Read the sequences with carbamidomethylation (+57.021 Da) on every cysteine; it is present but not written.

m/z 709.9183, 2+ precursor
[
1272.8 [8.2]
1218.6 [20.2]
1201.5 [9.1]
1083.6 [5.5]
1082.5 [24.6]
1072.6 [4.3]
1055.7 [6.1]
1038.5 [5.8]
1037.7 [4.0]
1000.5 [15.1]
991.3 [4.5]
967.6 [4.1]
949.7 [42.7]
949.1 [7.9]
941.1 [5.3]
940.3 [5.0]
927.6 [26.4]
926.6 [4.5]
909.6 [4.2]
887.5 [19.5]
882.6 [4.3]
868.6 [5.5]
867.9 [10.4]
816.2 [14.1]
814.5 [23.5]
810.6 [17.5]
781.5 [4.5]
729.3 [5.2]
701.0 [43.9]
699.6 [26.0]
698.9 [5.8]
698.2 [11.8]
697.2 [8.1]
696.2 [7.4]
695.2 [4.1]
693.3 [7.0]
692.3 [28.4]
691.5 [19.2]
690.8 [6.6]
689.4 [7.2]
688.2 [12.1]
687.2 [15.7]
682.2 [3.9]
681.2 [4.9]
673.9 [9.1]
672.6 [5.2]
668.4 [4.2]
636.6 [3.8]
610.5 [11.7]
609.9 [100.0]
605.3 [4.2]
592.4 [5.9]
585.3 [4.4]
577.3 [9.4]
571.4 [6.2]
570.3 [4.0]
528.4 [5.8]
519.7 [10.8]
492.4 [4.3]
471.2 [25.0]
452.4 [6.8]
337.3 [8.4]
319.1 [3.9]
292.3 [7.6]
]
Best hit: TVYQIDK[Label:13C(6)]LDLAK[Label:13C(6)] (near certain, 99%)
Modifications: a heavy SILAC label on K7 and a heavy SILAC label on K12 | Mass error: +0.1 ppm | Explained intensity: 53% | Cleavages seen: 7 of 11 | From protein: ATP-dependent RNA helicase HAS1 (HAS1, Q03532) | Organism: Saccharomyces cerevisiae | Precursor neutral mass: 1417.822 Da | Order not fixed by the main ion series: T1-V2, K7-L8, L10-K12
Assigned peaks:
609.9	y_10^2+
701.0	precursor-18^2+
949.7	b_8-18
692.3	a_6
927.6	y_8
699.6	y_6
1082.5	b_9
814.5	y_7
1218.6	y_10
577.3	a_5
337.3	y_3
452.4	y_4
1055.7	y_9
1038.5	y_9-17
528.4	y_9^2+
1083.6	b_9 M+1
492.4	b_4
909.6	y_8-18
605.3	b_5
967.6	b_8
1037.7	y_9-18

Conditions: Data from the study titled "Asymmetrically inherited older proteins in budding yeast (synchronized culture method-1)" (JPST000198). Sample species: Saccharomyces cerevisiae. Sample details: material: daughter cells; treatment: alpha-factor synchronization; time: one cell cycle after G1 release; fraction: fraction 10. The proteins were cleaved with trypsin. These spectra were measured on LTQ Orbitrap. MS2 resolution: low (0.5 m/z tolerance).